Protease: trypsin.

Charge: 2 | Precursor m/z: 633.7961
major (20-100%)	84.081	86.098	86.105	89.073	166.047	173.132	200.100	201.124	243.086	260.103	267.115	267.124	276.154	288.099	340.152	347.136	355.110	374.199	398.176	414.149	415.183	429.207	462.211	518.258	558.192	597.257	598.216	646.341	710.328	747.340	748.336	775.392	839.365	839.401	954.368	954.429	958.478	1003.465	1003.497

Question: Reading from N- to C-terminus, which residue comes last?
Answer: Lysine (K)

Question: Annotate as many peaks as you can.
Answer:
m/z 276.154: y2
m/z 597.257: y5
m/z 710.328: y6
m/z 839.365: y7
m/z 954.429: y8
m/z 200.100: b2
m/z 646.341: y6-CH4SO
m/z 1003.497: y9-CH4SO
m/z 84.081: imm(K-NH3)
m/z 86.098: imm(L/I)

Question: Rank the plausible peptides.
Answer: AQLDELSM(+15.99)SEK
Certainty: 0.99

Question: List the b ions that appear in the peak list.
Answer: b2.

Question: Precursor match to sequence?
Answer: The deviation from the calculated m/z of 633.7977 is -2.6 ppm.